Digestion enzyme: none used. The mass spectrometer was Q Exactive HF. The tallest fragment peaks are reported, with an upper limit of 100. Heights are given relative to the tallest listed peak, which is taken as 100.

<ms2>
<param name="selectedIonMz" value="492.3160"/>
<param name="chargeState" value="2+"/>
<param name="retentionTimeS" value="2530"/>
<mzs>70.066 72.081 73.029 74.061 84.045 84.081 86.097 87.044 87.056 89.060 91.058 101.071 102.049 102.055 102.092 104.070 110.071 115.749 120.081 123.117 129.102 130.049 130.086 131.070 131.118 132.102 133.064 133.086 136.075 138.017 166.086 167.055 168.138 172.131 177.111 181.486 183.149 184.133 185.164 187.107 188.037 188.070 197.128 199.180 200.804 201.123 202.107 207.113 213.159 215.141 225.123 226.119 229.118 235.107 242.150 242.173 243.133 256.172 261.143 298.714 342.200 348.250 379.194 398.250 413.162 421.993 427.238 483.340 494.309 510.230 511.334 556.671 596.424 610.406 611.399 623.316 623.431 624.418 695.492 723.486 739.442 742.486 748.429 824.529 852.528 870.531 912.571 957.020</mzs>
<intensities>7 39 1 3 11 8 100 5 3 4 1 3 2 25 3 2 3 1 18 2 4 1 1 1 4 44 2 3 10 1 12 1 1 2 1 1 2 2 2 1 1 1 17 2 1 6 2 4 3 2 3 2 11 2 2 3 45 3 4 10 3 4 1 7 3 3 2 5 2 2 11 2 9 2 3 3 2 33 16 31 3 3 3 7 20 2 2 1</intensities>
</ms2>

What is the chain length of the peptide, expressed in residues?
The peptide is 8 residues long.

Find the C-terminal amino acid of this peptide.
Leucine or isoleucine, written L/I.

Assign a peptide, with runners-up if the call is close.
LQRIIVEL (confidence 99%)

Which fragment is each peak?
132.102: y(1), 261.143: y(2), 742.486: y(6), 870.531: y(7), 242.150: b(2), 398.250: b(3), 511.334: b(4), 256.172: b(4)²⁺, 624.418: b(5), 723.486: b(6), 852.528: b(7), 243.133: y(2)-H2O, 342.200: y(3)-H2O, 225.123: b(2)-NH3, 494.309: b(4)-NH3, 483.340: a(4), 596.424: a(5), 695.492: a(6), 824.529: a(7), 185.164: internal-IV-CO, 201.123: internal-VE-CO, 213.159: internal-IV, 229.118: internal-VE, 72.081: immonium V, 84.045: immonium E-H2O, 86.097: immonium L/I, 101.071: immonium Q, 102.055: immonium E